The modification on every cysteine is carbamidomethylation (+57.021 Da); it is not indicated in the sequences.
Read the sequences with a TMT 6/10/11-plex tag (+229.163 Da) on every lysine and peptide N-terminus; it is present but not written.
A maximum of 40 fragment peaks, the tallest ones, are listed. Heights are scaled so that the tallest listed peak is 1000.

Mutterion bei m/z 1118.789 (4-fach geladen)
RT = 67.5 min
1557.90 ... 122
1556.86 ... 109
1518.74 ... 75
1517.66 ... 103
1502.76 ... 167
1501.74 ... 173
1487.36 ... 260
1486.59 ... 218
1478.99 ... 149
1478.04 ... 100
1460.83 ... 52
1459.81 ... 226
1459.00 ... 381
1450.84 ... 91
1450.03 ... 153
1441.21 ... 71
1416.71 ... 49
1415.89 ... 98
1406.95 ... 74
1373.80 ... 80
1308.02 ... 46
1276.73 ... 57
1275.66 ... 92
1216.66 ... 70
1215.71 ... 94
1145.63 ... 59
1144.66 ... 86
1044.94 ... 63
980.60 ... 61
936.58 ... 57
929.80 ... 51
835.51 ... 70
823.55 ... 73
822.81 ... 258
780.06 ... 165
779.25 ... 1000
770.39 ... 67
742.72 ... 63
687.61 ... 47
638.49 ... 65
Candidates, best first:
* NVQQDNSEAGTQP(+15.99)QVQTDAQQTSQSPPSPELTSEENK [0.30]
Annotated peaks:
638.49	y9++
779.25	y12++
822.81	y13++
835.51	y5
936.58	y6
980.60	y16++
1144.66	b8
1145.63	b8 13C
1215.71	b9
1216.66	b9 13C
1275.66	y9
1276.73	y9 13C
1373.80	b11
1450.03	b25-H2O++
1459.00	b25++
1486.59	y25++
1501.74	b12
1502.76	b12 13C
1556.86	y12
1557.90	y12 13C

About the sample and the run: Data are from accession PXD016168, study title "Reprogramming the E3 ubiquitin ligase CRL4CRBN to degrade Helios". The sample analysed here came from Homo sapiens. The study develops small-molecule molecular glues that reprogram the CRL4-CRBN E3 ligase to degrade the Treg transcription factor Helios. Global proteomics in Jurkat cells treated with DMSO (triplicate) or 1 µM of compound ALV1 or ALV2 for 4 hours assesses degradation selectivity, with all conditions multiplexed in one TMT 11-plex pool analysed as 24 fractions. Proteolysis was carried out with trypsin. Note that the data were acquired on Orbitrap Fusion Lumos with CID fragmentation. Low-resolution MS/MS; allow 0.5 m/z on fragment masses.